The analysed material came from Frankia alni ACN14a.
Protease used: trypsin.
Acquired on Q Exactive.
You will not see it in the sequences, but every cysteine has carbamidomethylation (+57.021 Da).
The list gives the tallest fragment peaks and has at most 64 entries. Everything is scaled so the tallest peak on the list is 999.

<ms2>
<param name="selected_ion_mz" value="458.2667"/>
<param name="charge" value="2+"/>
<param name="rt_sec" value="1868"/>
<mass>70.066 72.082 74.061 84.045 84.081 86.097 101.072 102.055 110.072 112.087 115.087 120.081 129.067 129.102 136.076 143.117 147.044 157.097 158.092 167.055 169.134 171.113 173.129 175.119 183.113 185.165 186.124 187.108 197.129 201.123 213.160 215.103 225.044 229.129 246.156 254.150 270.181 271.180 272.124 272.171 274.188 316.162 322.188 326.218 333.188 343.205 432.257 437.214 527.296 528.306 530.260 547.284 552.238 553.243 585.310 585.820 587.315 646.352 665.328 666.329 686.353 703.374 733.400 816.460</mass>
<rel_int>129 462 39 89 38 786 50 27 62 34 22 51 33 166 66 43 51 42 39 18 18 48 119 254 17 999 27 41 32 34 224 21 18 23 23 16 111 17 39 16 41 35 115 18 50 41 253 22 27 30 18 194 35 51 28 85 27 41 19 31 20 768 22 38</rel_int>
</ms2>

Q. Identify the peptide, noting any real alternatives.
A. VIGVDVSAR
Assignment confidence: very strong, 99%

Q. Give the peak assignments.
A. 72.082 imm. V, 86.097 imm. L/I, 112.087 imm. R-NH3, 129.102 int(GV-CO), 143.117 int(IG-CO), 157.097 int(GV), 158.092 y1-NH3, 171.113 int(IG), 175.119 y1, 185.165 a2, 187.108 int(VS), 213.160 b2, 215.103 int(VD), 229.129 y2-NH3, 246.156 y2, 270.181 b3, 272.124 int(GVD), 316.162 y3-NH3, 333.188 y3, 432.257 y4, 530.260 y5-NH3, 547.284 y5, 646.352 y6, 686.353 y7-NH3, 703.374 y7, 816.460 y8

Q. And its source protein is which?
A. Methyltransferase (FRAAL3694, Q0RJH5), residues 77 to 85.

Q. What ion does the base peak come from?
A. m/z: 185.165 | Ion: a2 | Description: the first 2 residues (VI), charge 1+, minus CO

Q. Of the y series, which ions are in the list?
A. y1, y2, y3, y4, y5, y6, y7 and y8.

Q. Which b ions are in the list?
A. b2 and b3.